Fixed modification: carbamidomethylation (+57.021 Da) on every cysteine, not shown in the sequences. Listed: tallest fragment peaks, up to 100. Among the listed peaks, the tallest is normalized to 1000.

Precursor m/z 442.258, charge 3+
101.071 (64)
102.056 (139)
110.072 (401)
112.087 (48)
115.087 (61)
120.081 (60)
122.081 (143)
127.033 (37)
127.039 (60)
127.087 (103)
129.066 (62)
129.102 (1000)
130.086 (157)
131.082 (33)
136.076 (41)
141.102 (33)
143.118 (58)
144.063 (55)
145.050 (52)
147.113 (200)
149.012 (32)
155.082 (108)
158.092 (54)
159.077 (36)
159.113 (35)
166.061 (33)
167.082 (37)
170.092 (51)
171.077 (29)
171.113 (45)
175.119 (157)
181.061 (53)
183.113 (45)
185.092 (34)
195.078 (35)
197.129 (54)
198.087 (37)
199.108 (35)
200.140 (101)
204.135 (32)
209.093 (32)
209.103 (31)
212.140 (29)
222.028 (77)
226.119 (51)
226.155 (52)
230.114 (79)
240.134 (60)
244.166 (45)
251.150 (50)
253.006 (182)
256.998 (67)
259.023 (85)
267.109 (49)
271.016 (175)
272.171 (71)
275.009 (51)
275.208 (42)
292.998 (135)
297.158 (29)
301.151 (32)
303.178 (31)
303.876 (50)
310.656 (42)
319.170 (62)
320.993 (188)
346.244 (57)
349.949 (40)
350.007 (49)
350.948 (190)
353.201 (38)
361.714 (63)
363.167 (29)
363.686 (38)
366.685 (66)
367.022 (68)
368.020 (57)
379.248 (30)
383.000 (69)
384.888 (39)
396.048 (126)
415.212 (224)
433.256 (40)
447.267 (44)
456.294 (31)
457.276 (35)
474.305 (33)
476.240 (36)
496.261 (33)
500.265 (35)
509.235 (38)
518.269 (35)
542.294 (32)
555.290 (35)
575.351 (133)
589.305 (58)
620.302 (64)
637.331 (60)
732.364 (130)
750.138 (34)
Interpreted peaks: 147.113 [y1+ +K], 275.208 [y2+ +K], 346.244 [y3+ +A], 474.305 [y4+ +Q], 575.351 [y5+ +T], 542.294 [y9++], 379.248 [b3+ +KIH], 637.331 [b5+ +EE], 319.170 [b5++], 129.102 [y1-H2O+], 130.086 [y1-NH3+], 456.294 [y4-H2O+], 457.276 [y4-NH3+], 620.302 [b5-NH3+], 310.656 [b5-NH3++], 101.071 [imm. Q], 102.056 [imm. E], 110.072 [imm. H]
Top hit: KIHEEITQAKK (0.99)
Theoretical neutral mass: 1323.7510 Da
Neutral mass: 1323.752 Da

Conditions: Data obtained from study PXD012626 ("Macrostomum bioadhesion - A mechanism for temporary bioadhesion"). The sample derives from Macrostomum lignano. The proteins underwent trypsin digestion. The mass spectrometer used was Q Exactive, with HCD as the fragmentation method.